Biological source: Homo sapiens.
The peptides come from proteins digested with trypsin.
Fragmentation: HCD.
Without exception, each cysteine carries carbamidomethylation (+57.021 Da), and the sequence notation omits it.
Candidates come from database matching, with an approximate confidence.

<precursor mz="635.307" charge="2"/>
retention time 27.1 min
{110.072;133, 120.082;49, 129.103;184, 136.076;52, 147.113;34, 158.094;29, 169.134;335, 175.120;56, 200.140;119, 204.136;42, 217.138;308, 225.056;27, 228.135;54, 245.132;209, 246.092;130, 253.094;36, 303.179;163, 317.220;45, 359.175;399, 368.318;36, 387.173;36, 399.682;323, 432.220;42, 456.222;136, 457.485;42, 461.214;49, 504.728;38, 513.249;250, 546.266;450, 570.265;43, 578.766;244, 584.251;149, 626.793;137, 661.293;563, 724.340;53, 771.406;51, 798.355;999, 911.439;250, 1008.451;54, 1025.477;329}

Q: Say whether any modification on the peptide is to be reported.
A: Yes, namely deamidation on N6.

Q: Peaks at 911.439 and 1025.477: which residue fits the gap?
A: Spacing 114.038 -> asparagine (N), residue mass 114.043.

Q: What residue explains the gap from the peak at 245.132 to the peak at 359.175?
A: Difference 114.043, in line with asparagine (N) (residue mass 114.043).

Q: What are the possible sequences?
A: LMNLHN(deam)NEAGR, probability 0.98

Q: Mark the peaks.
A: 175.120 -> y_1 | 303.179 -> y_3 | 432.220 -> y_4 | 546.266 -> y_5 | 661.293 -> y_6 | 798.355 -> y_7 | 399.682 -> y_7++ | 911.439 -> y_8 | 456.222 -> y_8++ | 1025.477 -> y_9 | 513.249 -> y_9++ | 578.766 -> y_10++ | 245.132 -> b_2 | 359.175 -> b_3 | 724.340 -> b_6 | 158.094 -> y_1-NH3 | 1008.451 -> y_9-NH3 | 504.728 -> y_9-NH3++ | 217.138 -> a_2 | 626.793 -> parent-NH3++ | 200.140 -> int NL-CO | 228.135 -> int NL | 246.092 -> int MN | 253.094 -> int HN(deam) | 110.072 -> imm(H)

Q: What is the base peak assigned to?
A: The identity of the m/z 798.355 peak is y_7: the last 7 residues (HNNEAGR), charge 1+.

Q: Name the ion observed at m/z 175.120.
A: Peak m/z 175.120 -> y_1: the last residue (R), charge 1+.

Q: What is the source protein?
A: Protein Wnt-7b (WNT7B, P56706), residues 179 to 189; the same sequence is also encoded elsewhere (other genes: 4).